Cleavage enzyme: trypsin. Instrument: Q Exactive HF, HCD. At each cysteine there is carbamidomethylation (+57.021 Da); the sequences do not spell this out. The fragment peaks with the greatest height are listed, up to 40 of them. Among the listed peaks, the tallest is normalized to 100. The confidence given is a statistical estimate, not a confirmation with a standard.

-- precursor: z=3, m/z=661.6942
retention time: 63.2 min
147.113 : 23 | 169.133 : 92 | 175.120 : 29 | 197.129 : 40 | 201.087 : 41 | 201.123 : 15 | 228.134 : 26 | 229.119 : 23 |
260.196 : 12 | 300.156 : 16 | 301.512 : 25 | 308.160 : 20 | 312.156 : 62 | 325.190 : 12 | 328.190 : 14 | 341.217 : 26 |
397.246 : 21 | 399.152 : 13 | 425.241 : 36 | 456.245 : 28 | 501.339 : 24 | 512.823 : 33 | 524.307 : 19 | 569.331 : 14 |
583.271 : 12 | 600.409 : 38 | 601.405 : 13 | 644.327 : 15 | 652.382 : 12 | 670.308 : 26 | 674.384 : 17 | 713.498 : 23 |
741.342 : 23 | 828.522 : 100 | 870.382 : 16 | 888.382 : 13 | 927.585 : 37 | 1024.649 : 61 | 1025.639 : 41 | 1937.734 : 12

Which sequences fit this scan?
1. QTIEESAEAPVDIVQILK 0.99

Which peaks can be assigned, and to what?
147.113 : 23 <y(1)> | 169.133 : 92 <internal PV-CO> | 175.120 : 29 <unassigned> | 197.129 : 40 <internal PV> | 201.087 : 41 <internal AE> | 201.123 : 15 <internal DI-CO> | 228.134 : 26 <internal VQ> | 229.119 : 23 <internal DI> |
260.196 : 12 <y(2)> | 300.156 : 16 <unassigned> | 301.512 : 25 <unassigned> | 308.160 : 20 <unassigned> | 312.156 : 62 <internal PVD> | 325.190 : 12 <b(3)-H2O> | 328.190 : 14 <internal VDI> | 341.217 : 26 <internal IVQ> |
397.246 : 21 <unassigned> | 399.152 : 13 <unassigned> | 425.241 : 36 <internal PVDI> | 456.245 : 28 <internal DIVQ> | 501.339 : 24 <y(4)> | 512.823 : 33 <y(9)^2> | 524.307 : 19 <internal PVDIV> | 569.331 : 14 <unassigned> |
583.271 : 12 <b(5)-H2O> | 600.409 : 38 <y(5)> | 601.405 : 13 <unassigned> | 644.327 : 15 <unassigned> | 652.382 : 12 <unassigned> | 670.308 : 26 <b(6)-H2O> | 674.384 : 17 <unassigned> | 713.498 : 23 <y(6)> |
741.342 : 23 <b(7)-H2O> | 828.522 : 100 <y(7)> | 870.382 : 16 <b(8)-H2O> | 888.382 : 13 <b(8)> | 927.585 : 37 <y(8)> | 1024.649 : 61 <y(9)> | 1025.639 : 41 <unassigned> | 1937.734 : 12 <unassigned>